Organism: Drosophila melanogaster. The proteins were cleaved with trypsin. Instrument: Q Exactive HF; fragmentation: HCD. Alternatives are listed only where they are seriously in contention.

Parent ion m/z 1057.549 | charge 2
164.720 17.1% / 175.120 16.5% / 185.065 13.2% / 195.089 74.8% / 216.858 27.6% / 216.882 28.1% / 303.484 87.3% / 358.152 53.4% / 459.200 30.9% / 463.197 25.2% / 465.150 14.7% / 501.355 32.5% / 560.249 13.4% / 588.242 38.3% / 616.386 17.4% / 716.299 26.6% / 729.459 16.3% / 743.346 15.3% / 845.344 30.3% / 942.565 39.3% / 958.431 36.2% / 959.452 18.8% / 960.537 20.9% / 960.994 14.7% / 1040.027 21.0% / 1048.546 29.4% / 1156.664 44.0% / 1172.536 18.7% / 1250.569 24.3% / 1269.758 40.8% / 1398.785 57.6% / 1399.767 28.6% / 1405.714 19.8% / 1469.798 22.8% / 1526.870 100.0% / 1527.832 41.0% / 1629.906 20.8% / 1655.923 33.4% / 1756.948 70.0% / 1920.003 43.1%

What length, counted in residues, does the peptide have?
19 residues.

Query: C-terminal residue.
K = lysine.

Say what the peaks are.
1526.870: y14 | 195.089: b2 | 1756.948: y16 | 1398.785: y12 | 358.152: b3 | 1156.664: y10 | 1920.003: y17 | 1269.758: y11 | 942.565: y8 | 588.242: b5 | 958.431: b9 | 1655.923: y15 | 501.355: y4 | 459.200: b4 | 845.344: b8 | 1048.546: p-H2O^2 | 716.299: b7 | 1172.536: b11 | 616.386: y5 | 729.459: y6 | 560.249: a5

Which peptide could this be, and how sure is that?
1) GHYTEGAELVDNVLDVVRK, probability 99%

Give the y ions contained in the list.
y4, y5, y6, y8, y10, y11, y12, y14, y15, y16 and y17.

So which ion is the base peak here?
That's y14 at m/z 1526.870, in other words the last 14 residues (GAELVDNVLDVVRK), charge 1+.

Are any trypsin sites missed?
1 missed, following R18.